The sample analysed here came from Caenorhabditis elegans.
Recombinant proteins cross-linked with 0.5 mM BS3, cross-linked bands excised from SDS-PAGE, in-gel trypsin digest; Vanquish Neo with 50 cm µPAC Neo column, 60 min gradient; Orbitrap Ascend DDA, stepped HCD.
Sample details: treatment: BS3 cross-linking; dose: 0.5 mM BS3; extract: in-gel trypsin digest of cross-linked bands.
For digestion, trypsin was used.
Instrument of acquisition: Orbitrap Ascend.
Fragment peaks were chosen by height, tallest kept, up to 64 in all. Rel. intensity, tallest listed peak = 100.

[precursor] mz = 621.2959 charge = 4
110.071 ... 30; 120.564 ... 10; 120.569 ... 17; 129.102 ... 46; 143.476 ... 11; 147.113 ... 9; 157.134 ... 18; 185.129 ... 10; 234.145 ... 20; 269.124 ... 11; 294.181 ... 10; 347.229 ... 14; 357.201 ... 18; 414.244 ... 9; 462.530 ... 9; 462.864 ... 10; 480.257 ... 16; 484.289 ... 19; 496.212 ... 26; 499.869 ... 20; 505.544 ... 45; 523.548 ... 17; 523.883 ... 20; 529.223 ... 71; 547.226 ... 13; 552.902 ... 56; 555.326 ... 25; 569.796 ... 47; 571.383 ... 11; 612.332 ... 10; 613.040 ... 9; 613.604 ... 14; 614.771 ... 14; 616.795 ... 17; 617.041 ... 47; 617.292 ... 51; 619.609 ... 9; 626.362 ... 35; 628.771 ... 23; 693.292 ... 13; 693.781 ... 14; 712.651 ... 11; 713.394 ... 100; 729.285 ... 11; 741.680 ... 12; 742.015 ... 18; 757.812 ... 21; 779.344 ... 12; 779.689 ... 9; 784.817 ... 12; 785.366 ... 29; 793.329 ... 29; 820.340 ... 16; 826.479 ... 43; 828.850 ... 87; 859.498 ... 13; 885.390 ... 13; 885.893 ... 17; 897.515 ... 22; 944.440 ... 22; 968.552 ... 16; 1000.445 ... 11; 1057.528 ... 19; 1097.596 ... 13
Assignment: KMEESRDDQHEEAALSAAHLSK (99%)
Mods: none | Calculated mass: 2481.1554 Da | Intensity explained: 75% | Bonds covered: 15 of 21 | Species: Caenorhabditis elegans | Observed mass: 2481.154 Da
Peak assignments: 110.07 [Imm-H]; 129.10 [y(1)-H2O]; 147.11 [y(1)]; 157.13 [internal AL-CO]; 185.13 [internal AL]; 234.15 [y(2)]; 347.23 [y(3)]; 357.20 [y(7)++]; 462.53 [b(11)+++]; 462.86 [b(11)+++ isotope]; 484.29 [y(4)]; 496.21 [b(8)++]; 505.54 [b(12)+++]; 529.22 [b(13)+++]; 552.90 [b(14)+++]; 555.33 [y(5)]; 616.80 [precursor-H2O++++]; 617.04 [precursor-NH3++++]; 617.29 [precursor-NH3++++ isotope]; 619.61 [b(16)+++]; 626.36 [y(6)]; 628.77 [b(10)++]; 693.29 [b(11)++]; 712.65 [b(19)+++]; 713.39 [y(7)]; 741.68 [y(20)+++]; 742.02 [y(20)+++ isotope]; 757.81 [b(12)++]; 784.82 [b(13)-NH3++]; 785.37 [y(21)+++]; 793.33 [b(13)++]; 820.34 [b(14)-NH3++]; 826.48 [y(8)]; 828.85 [b(14)++]; 885.39 [b(15)++]; 885.89 [b(15)++ isotope]; 897.52 [y(9)]; 968.55 [y(10)]; 1097.60 [y(11)]